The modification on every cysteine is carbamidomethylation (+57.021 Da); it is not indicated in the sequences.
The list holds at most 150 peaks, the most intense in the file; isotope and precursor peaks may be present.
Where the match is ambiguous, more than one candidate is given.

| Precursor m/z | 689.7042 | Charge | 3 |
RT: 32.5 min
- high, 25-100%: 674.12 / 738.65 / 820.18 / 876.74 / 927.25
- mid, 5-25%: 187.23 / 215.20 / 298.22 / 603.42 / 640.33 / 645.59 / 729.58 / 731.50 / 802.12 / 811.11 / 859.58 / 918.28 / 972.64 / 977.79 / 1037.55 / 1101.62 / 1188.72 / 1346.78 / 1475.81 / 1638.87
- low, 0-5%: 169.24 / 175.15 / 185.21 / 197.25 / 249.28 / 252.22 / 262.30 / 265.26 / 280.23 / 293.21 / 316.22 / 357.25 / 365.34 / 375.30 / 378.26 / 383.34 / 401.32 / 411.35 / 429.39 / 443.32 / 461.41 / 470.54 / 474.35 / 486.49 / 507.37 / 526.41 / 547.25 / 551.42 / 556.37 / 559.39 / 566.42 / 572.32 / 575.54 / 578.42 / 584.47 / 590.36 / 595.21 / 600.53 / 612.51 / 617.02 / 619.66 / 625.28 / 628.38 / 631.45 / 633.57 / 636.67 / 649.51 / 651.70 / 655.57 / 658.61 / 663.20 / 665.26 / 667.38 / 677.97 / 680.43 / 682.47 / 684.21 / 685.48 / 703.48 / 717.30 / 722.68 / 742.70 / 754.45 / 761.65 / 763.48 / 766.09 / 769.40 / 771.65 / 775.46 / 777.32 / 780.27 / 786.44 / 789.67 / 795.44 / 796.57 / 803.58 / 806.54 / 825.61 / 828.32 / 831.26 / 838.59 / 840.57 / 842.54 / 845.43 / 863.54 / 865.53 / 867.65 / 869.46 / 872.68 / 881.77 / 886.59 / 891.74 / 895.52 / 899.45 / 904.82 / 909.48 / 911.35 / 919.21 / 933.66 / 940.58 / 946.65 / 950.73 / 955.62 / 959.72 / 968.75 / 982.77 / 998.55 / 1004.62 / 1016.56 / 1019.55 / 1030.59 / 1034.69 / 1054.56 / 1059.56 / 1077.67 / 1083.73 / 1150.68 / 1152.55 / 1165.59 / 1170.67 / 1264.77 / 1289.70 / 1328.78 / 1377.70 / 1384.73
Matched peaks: 375.30 y3; 474.35 y4; 603.42 y5; 731.50 y6; 859.58 y7; 972.64 y8; 1101.62 y9; 1188.72 y10; 1289.70 y11; 645.59 y11^2; 1346.78 y12; 674.12 y12^2; 1475.81 y13; 738.65 y13^2; 1638.87 y14; 820.18 y14^2; 876.74 y15^2; 927.25 y16^2; 977.79 y17^2; 215.20 b2; 955.62 y8-17; 1170.67 y10-18; 729.58 y13-18^2; 867.65 y15-18^2; 197.25 b2-18; 298.22 b3-18; 411.35 b4-18; 187.23 a2; 401.32 a4
Possible sequences:
  ITTIYEGTSEIQKEVISR [secure]
Calculated mass: 2066.0895 Da
Precursor error: +0.6 ppm
Share of listed intensity explained: 61%
Cleavages seen: 15 of 17
Measured neutral mass: 2066.091 Da

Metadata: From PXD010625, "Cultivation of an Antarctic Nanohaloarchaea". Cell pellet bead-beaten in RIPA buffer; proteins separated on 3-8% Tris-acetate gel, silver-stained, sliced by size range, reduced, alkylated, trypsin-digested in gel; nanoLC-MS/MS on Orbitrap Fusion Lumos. Conditions of this sample: run type: fraction series; organism: Candidatus Nanohaloarchaeum antarcticus with Halorubrum lacusprofundi (enrichment co-culture); material: cells (whole cell protein extract); extract: SDS-PAGE gel slice, in-gel trypsin digest; fraction: gel slice below 52 kDa. Enzymatic digestion was performed using trypsin. Source instrument: Orbitrap Fusion Lumos. Fragments were measured at unit resolution, so match them within 0.5 m/z.